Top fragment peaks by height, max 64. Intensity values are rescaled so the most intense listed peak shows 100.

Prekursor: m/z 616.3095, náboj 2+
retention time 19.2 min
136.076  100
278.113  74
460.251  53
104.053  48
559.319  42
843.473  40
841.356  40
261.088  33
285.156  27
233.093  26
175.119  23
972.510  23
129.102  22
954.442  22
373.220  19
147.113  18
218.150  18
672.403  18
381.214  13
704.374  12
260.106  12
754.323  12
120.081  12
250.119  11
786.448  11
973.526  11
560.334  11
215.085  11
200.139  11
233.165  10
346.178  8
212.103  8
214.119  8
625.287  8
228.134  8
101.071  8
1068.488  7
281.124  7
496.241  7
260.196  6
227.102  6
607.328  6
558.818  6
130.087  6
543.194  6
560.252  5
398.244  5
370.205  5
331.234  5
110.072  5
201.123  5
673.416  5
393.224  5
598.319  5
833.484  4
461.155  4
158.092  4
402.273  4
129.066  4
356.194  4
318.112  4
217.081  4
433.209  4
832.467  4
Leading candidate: GAMEGNLVSPTR
P(correct): 99%
Mods: none; Calculated mass: 1230.6027 Da; Error: +1.4 ppm; Explained intensity: 35%; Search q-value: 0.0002; Measured neutral mass: 1230.604 Da
Matched peaks: 101.071 = a2, 104.053 = imm. M, 129.066 = b2, 158.092 = y1-NH3, 175.119 = y1, 260.106 = b3, 285.156 = internal GNL, 318.112 = internal MEG, 356.194 = y3-NH3, 373.220 = y3, 460.251 = y4, 559.319 = y5, 672.403 = y6, 786.448 = y7, 843.473 = y8, 972.510 = y9

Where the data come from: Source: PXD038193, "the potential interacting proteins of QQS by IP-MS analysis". The sample is from Arabidopsis thaliana. Sample conditions: material: anthers; time: flower stage 12-15; genotype: QQS overexpression (35S:QQS-Flag); extract: anti-FLAG immunoprecipitation. Protease for the digest: trypsin. Instrument used: LTQ. Fragmentation used: HCD.